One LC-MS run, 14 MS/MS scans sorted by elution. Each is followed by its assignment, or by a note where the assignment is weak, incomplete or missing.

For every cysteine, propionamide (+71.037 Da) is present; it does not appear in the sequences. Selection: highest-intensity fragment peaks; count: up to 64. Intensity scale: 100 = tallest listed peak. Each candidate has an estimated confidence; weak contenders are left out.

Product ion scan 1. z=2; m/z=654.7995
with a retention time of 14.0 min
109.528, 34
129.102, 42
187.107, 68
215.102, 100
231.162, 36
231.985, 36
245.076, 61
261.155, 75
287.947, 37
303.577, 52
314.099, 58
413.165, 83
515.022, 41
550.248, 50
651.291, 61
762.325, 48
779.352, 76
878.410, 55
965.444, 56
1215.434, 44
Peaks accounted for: 261.16 y2; 550.25 y5; 651.29 y6; 779.35 y7; 878.41 y8; 965.44 y9; 215.10 b2; 129.10 y1-H2O; 762.33 y7-NH3; 413.17 b4-H2O; 187.11 a2; 245.08 internal DE
Possible identities:
1. VDESVQTSSN(+0.98)NK [95%]
Molecular formula: C51H85N15O25
Protein: Cordon-bleu WH2 repeat protein like 1 (COBLL1, A0A3Q1NNE9)
Measured neutral mass: 1307.584 Da
Stretches of unproven order: V1-D2, S8-N10, N11-K12

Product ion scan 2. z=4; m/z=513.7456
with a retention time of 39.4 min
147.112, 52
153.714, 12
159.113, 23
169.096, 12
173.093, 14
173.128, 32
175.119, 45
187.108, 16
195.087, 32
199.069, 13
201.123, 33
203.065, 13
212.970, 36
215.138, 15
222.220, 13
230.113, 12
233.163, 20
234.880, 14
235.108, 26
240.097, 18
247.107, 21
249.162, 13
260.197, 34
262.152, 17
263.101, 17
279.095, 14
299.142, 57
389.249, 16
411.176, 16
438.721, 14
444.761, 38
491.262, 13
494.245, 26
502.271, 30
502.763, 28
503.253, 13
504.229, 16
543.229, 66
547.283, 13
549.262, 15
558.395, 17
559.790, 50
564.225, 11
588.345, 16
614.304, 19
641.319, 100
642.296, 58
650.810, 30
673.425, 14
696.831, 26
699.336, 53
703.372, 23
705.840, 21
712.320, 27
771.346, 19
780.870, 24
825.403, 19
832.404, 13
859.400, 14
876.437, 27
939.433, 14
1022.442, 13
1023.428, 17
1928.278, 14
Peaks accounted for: 147.11 y1; 260.20 y2; 558.40 y5; 673.43 y6; 444.76 y8(2+); 502.27 y9(2+); 559.79 y10(2+); 641.32 y11(2+); 705.84 y12(2+); 195.09 b2; 543.23 b5; 642.30 b6; 771.35 b7; 696.83 y12-H2O(2+); 411.18 b4-H2O; 614.30 a6
Possible identities:
1. GHSFNVEYDDSQDKAVLK [99%]
Molecular formula: C89H134N24O32
Protein: Carbonic anhydrase 2 (CA2, P00921)
Measured neutral mass: 2050.953 Da
Cleavage: one end was not made by the enzyme
Stretches of unproven order: G1-H2, S3-N5, S11-Q12, K14-V16

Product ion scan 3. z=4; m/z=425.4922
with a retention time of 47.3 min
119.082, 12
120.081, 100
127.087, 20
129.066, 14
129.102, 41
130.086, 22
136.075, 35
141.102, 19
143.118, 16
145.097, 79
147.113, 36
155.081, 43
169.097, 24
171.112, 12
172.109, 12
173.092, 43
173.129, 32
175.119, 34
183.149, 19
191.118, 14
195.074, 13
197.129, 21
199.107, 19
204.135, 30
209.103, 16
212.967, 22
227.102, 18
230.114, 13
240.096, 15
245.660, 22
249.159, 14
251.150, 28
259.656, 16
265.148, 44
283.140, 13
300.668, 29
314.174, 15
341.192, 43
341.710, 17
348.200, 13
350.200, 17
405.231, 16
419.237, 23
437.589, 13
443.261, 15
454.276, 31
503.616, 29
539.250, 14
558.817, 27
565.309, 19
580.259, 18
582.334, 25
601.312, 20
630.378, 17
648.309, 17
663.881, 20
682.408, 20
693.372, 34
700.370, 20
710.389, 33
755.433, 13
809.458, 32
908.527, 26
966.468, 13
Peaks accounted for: 147.11 y1; 204.14 y2; 341.19 y3; 454.28 y4; 710.39 y6; 809.46 y7; 405.23 y7(2+); 908.53 y8; 663.88 y12(2+); 173.09 b2; 582.33 b6; 558.82 b11(2+); 129.10 y1-H2O; 130.09 y1-NH3; 693.37 y6-NH3; 155.08 b2-H2O; 283.14 b3-H2O; 565.31 b6-NH3; 145.10 a2; 348.20 internal PLH; 419.24 internal APLH
Possible identities:
1. ATQAPLHAVVQQLHGK picked at isotope +1 [99%]
Molecular formula: C75H124N24O21
Protein: Ribosomal protein S6 kinase (RPS6KA1, A0AAA9SJ92)
Measured neutral mass: 1697.940 Da (M+1 peak)
Stretches of unproven order: A1-T2, Q3-A4, P5-L6, H7-A8

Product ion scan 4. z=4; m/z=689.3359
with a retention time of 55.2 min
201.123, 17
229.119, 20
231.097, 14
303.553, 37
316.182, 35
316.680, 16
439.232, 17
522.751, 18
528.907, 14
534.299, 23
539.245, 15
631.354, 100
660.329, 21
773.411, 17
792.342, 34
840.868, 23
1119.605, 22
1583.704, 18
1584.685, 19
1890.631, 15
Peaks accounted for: 534.30 y4; 631.35 y5; 316.18 y5(2+); 231.10 b2; 1583.70 b16; 792.34 b16(2+); 840.87 b17(2+); 439.23 internal PPPF
Possible identities:
1. TEESASDKGNEAGAHVPPPFTPYVPR picked at isotope +1 [60%]
Measured neutral mass: 2753.314 Da (M+1 peak)

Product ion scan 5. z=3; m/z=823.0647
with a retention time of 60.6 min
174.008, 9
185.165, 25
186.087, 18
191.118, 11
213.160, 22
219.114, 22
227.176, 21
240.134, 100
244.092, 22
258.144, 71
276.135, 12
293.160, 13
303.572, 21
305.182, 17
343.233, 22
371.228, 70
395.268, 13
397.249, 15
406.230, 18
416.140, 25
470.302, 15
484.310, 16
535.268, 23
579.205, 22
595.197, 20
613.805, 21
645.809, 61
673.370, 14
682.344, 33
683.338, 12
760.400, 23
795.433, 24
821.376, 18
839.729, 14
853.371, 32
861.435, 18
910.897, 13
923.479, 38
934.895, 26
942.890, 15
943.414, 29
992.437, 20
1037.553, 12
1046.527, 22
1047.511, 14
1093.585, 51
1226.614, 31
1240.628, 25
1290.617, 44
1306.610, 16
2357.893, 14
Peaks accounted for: 397.25 y3; 673.37 y5; 760.40 y6; 861.44 y7; 1046.53 y9; 1306.61 y11; 942.89 y16(2+); 992.44 y17(2+); 258.14 b3; 371.23 b4; 484.31 b5; 240.13 b3-H2O; 1240.63 b12-H2O; 343.23 a4; 416.14 internal GDQD
Possible identities:
1. ASVLIVYGDQDPM(+31.99)GQTSFEHLK [40%]
Measured neutral mass: 2466.172 Da

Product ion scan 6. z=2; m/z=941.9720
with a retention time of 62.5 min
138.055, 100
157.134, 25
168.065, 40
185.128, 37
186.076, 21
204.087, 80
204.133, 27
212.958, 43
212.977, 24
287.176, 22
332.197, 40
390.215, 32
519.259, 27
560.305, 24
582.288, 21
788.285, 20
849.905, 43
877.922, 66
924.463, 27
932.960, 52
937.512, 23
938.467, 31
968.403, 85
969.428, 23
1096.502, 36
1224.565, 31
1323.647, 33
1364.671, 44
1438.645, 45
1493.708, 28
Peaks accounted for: 204.13 y2; 390.22 y3; 519.26 y4; 968.40 y8; 1096.50 y9; 1224.57 y10; 1323.65 y11; 1438.65 y12; 849.91 y14(2+); 185.13 b2; 332.20 b3; 560.31 b5; 1364.67 b12; 1493.71 b13; 157.13 a2; 932.96 precursor-H2O(2+)
Possible identities:
1. ALFLDVQKPSQDEWGK plus a sodium ion in place of a proton (+21.982 Da), site not determined [90%]
Measured neutral mass: 1881.929 Da

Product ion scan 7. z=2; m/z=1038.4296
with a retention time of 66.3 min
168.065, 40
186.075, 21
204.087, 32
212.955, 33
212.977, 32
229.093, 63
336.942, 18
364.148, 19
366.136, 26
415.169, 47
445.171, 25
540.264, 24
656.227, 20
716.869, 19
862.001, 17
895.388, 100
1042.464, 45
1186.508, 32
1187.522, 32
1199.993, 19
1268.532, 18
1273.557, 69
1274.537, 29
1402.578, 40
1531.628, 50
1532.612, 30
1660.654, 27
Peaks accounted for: 540.26 y4; 895.39 y7; 1042.46 y8; 1186.51 y10; 1273.56 y11; 1402.58 y12; 1531.63 y13; 1660.65 y14; 229.09 b2; 415.17 b3; 656.23 b5-NH3; 364.15 internal ESF; 445.17 internal WEE
Possible identities:
1. NNWEEESGSFPEESFMR picked at isotope +1 [99%]
Molecular formula: C89H123N23O33S
Protein: Receptor-type tyrosine-protein phosphatase O (PTPRO, A0A3Q1LRQ3)
Measured neutral mass: 2074.845 Da (M+1 peak)
Stretches of unproven order: G8-S9, P11-E13, S14-R17

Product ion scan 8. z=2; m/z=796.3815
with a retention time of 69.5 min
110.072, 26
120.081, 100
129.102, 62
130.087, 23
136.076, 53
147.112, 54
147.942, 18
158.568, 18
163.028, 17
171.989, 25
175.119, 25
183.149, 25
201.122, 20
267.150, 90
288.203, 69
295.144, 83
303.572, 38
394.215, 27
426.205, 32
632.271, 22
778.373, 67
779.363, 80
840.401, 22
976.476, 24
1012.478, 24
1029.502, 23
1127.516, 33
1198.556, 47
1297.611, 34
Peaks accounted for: 147.11 y1; 840.40 y8; 1012.48 y10; 1127.52 y11; 1198.56 y12; 1297.61 y13; 295.14 b2; 394.22 b3; 129.10 y1-H2O; 130.09 y1-NH3; 201.12 y2-NH3; 267.15 a2; 120.08 immonium F
Possible identities:
1. FFVADTASEALEAAK and a sodium ion in place of a proton (+21.982 Da), position not fixed by the fragments [40%]
Measured neutral mass: 1590.748 Da

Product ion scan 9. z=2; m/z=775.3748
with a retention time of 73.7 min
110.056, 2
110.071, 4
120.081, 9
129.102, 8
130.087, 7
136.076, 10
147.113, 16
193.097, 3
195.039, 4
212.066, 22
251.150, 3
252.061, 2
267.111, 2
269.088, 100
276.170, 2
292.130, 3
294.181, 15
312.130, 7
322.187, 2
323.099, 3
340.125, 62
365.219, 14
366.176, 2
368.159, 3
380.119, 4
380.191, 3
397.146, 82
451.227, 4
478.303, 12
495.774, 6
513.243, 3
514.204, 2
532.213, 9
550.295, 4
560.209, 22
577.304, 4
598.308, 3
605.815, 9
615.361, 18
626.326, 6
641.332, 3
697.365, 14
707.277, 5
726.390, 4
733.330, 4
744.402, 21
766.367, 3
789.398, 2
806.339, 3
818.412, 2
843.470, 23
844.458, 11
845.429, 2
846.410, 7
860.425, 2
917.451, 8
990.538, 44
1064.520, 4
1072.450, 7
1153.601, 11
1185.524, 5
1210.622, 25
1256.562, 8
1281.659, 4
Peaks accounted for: 147.11 y1; 294.18 y2; 365.22 y3; 478.30 y4; 615.36 y5; 744.40 y6; 843.47 y7; 990.54 y8; 495.77 y8(2+); 1153.60 y9; 577.30 y9(2+); 1210.62 y10; 605.82 y10(2+); 1281.66 y11; 641.33 y11(2+); 212.07 b2; 269.09 b3; 340.13 b4; 397.15 b5; 560.21 b6; 707.28 b7; 806.34 b8; 1072.45 b10; 1185.52 b11; 1256.56 b12; 129.10 y1-H2O; 130.09 y1-NH3; 276.17 y2-H2O; 726.39 y6-H2O; 195.04 b2-NH3; 252.06 b3-NH3; 323.10 b4-NH3; 380.12 b5-NH3; 312.13 a4; 532.21 a6; 766.37 precursor-H2O(2+); 251.15 internal HL; 267.11 internal EH; 292.13 internal AGY; 322.19 internal HLA; 366.18 internal VEH; 368.16 internal GYF; 380.19 internal EHL; 451.23 internal EHLA; 513.24 internal FVEH; 110.07 immonium H; 120.08 immonium F; 136.08 immonium Y
Possible identities:
1. N(-17.03)NGAGYFVEHLAFK [35%]
2. NN(-17.03)GAGYFVEHLAFK [35%]
Measured neutral mass: 1548.735 Da

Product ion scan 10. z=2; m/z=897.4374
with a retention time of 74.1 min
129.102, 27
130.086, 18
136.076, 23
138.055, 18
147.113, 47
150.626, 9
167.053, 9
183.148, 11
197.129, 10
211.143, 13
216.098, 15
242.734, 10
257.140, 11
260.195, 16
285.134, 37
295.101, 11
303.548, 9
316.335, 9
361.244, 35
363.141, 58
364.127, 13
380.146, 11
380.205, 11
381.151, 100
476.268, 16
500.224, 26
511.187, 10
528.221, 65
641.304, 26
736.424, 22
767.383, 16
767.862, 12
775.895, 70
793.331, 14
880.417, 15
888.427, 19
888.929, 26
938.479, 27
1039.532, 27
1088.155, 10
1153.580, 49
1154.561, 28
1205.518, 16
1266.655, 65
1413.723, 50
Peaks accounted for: 147.11 y1; 260.20 y2; 361.24 y3; 476.27 y4; 736.42 y6; 938.48 y8; 1039.53 y9; 1153.58 y10; 1266.66 y11; 1413.72 y12; 775.90 y13(2+); 381.15 b3; 528.22 b4; 641.30 b5; 1205.52 b10; 129.10 y1-H2O; 130.09 y1-NH3; 767.38 y13-NH3(2+); 363.14 b3-H2O; 364.13 b3-NH3; 511.19 b4-NH3; 216.10 a2; 500.22 a4; 888.43 precursor-H2O(2+); 888.93 precursor-NH3(2+); 257.14 internal HF-CO; 285.13 internal HF
Possible identities:
1. NEHFLNTSDFLDTIK [99%]
Molecular formula: C80H120N20O27
Protein: Isocitrate dehydrogenase [NADP], mitochondrial (IDH2, Q04467)
Measured neutral mass: 1792.860 Da
Cleavage: one end was not made by the enzyme
Stretches of unproven order: N1-E2, S8-D9

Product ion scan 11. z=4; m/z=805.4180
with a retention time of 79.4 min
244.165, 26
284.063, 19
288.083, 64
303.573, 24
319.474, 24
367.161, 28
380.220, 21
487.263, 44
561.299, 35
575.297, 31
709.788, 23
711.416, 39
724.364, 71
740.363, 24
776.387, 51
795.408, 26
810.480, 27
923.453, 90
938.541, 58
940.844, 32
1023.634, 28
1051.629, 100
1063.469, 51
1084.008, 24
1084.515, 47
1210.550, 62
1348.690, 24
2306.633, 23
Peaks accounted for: 487.26 y5; 776.39 y8; 923.45 y9; 1348.69 y14; 1084.01 y22(2+); 711.42 b7; 810.48 b8; 938.54 b9; 1051.63 b10; 1023.63 a10; 367.16 internal PPGD; 1084.52 y22(2+) 13C
Possible identities:
1. RVVLADGVQLPPGDYSTTPGGTLFSTTPGGTR picked at isotope +1 [90%]
Molecular formula: C141H225N39O47
Protein: Eukaryotic translation initiation factor 4E-binding protein 1 (EIF4EBP1, Q0P5A7)
Measured neutral mass: 3217.643 Da (M+1 peak)
Stretches of unproven order: R1-G7, P11-T18, P19-L23, S25-T27, P28-R32

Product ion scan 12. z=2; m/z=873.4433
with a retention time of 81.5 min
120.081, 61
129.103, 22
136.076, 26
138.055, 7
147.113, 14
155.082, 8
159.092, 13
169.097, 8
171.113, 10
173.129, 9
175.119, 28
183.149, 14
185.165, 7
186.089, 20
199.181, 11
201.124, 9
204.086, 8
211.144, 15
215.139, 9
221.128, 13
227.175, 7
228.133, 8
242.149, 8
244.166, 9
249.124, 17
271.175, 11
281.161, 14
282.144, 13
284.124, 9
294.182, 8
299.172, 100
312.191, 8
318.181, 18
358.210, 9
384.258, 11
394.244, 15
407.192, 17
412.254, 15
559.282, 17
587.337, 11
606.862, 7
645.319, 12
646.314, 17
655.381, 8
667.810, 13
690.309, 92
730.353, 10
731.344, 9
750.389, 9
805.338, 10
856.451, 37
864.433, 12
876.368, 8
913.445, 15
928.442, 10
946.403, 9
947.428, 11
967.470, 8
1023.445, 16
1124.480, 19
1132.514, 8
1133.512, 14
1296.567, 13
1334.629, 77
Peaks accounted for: 147.11 y1; 407.19 y3; 690.31 y6; 805.34 y7; 876.37 y8; 1023.45 y9; 1124.48 y10; 1334.63 y12; 667.81 y12(2+); 186.09 b2; 299.17 b3; 412.25 b4; 129.10 y1-H2O; 281.16 b3-H2O; 282.14 b3-NH3; 394.24 b4-H2O; 271.18 a3; 384.26 a4; 864.43 precursor-H2O(2+); 169.10 internal PA; 171.11 internal GL; 183.15 internal LP-CO; 199.18 internal LL-CO; 211.14 internal LP; 215.14 internal LT; 221.13 internal TF-CO; 227.18 internal LL; 249.12 internal TF; 284.12 internal ADP; 294.18 internal PLT-H2O; 312.19 internal PLT; 645.32 internal PLTFAD; 120.08 immonium F; 136.08 immonium Y
Possible identities:
1. QGLLPLTFADPADYN(-17.03)K [75%]
Measured neutral mass: 1744.872 Da

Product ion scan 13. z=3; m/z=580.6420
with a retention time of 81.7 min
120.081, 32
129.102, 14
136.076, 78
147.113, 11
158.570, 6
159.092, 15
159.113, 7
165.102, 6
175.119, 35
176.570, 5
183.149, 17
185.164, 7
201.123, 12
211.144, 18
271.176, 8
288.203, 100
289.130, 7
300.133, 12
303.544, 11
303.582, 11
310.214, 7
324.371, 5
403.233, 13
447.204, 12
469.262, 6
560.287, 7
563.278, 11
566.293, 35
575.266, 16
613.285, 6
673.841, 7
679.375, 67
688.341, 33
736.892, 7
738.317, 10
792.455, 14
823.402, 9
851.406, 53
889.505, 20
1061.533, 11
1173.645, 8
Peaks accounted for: 175.12 y1; 288.20 y2; 403.23 y3; 566.29 y4; 679.38 y5; 792.46 y6; 889.51 y7; 211.14 b2; 560.29 b4; 688.34 b5; 851.41 b6; 1061.53 b8; 271.18 y2-NH3; 183.15 a2; 300.13 internal PW(+15.99); 447.20 internal PW(+15.99)F; 120.08 immonium F; 136.08 immonium Y; 159.09 immonium W
Possible identities:
1. IPW(+15.99)FQYPIIYDIR [70%]
Measured neutral mass: 1738.904 Da

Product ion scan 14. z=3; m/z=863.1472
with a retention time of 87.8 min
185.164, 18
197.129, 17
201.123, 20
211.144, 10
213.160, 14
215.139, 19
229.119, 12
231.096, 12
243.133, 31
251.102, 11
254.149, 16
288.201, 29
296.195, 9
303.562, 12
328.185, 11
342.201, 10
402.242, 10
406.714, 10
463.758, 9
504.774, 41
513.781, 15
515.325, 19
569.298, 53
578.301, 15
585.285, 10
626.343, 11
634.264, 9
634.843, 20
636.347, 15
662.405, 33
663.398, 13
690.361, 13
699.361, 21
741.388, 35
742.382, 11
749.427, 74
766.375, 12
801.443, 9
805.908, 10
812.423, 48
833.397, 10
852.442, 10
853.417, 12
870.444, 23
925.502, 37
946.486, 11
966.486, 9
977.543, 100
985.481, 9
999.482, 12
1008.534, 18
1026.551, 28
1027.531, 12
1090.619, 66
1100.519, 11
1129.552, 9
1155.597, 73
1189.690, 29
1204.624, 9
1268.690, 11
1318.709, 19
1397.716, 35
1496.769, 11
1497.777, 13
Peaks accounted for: 288.20 y2; 515.33 y4; 662.41 y5; 749.43 y6; 977.54 y8; 1090.62 y9; 1189.69 y10; 1318.71 y11; 741.39 b6; 812.42 b7; 406.71 b7(2+); 925.50 b8; 1026.55 b9; 513.78 b9(2+); 1155.60 b10; 578.30 b10(2+); 1268.69 b11; 634.84 b11(2+); 1397.72 b12; 699.36 b12(2+); 1496.77 b13; 1008.53 b9-H2O; 504.77 b9-H2O(2+); 569.30 b10-H2O(2+); 690.36 b12-H2O(2+); 1027.53 b18-H2O(2+); 185.16 internal VL-CO; 197.13 internal LT-H2O; 201.12 internal IS; 213.16 internal VL; 215.14 internal LT; 229.12 internal LD; 231.10 internal TE; 243.13 internal IE; 328.19 internal VLD; 342.20 internal LEV; 1497.78 b13 13C
Possible identities:
1. RIENLDALTELEVLDISFNLLR picked at isotope +1 [99%]
Molecular formula: C115H192N30O37
Protein: Protein phosphatase 1 regulatory subunit 7 (PPP1R7, Q3T0W4)
Measured neutral mass: 2586.420 Da (M+1 peak)
Stretches of unproven order: R1-D6, D15-I16, N19-L20, L21-R22

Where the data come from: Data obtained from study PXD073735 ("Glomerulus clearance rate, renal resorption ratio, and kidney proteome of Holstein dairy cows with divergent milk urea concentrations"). organism=Bos taurus. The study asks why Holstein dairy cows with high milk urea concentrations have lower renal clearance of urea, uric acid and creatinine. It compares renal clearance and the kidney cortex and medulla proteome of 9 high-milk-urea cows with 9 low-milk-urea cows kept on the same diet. The protease here was trypsin. The experiment used Q Exactive HF as its mass spectrometer.